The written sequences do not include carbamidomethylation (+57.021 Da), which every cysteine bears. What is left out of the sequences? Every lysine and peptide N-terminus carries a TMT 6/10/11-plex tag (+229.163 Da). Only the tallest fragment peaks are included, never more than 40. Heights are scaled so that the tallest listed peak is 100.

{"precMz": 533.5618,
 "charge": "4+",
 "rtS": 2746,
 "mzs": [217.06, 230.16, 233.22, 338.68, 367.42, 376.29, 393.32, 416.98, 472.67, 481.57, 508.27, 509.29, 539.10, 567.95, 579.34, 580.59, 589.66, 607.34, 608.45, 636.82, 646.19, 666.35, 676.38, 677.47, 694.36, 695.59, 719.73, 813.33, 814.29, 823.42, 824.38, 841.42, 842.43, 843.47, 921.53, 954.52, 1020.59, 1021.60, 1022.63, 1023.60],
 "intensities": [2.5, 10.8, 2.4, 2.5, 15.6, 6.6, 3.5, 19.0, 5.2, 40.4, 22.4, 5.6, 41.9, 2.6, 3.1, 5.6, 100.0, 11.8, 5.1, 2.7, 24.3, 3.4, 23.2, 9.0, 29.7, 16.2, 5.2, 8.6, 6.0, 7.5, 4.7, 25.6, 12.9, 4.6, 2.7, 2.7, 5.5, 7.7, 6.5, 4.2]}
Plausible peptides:
1) YDVSFITDEVKK | 99%
Modified residues: only the fixed ones; Theoretical neutral mass: 2130.2181 Da; Error: -0.0 ppm; Share of listed intensity explained: 81%; Cleavages seen: 11 of 11; Taxon: Mus musculus; Observed mass: 2130.218 Da
Peak assignments:
367.42  y2++
376.29  y1
393.32  b1
416.98  y3++
481.57  y4++
508.27  b2
509.29  b2 isotope
539.10  y5++
579.34  a3
589.66  y6++
607.34  b3
608.45  b3 isotope
646.19  y7++
666.35  a4
676.38  b4-H2O
677.47  b4-H2O isotope
694.36  b4
719.73  y8++
823.42  b5-H2O
824.38  b5-H2O isotope
841.42  b5
842.43  b5 isotope
954.52  b6

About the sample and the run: Sample: Mus musculus. Mice were treated with chemotherapy (doxorubicin, cyclophosphamide and paclitaxel) to relate intestinal inflammation, gut microbiome changes and cognitive changes. Proteins were quantified in one TMT multiplex combining treated and control samples, split into basic-pH super-fractions. The protease used was trypsin. Source instrument: Orbitrap Eclipse. The fragment scans are low resolution (about ±0.5 m/z).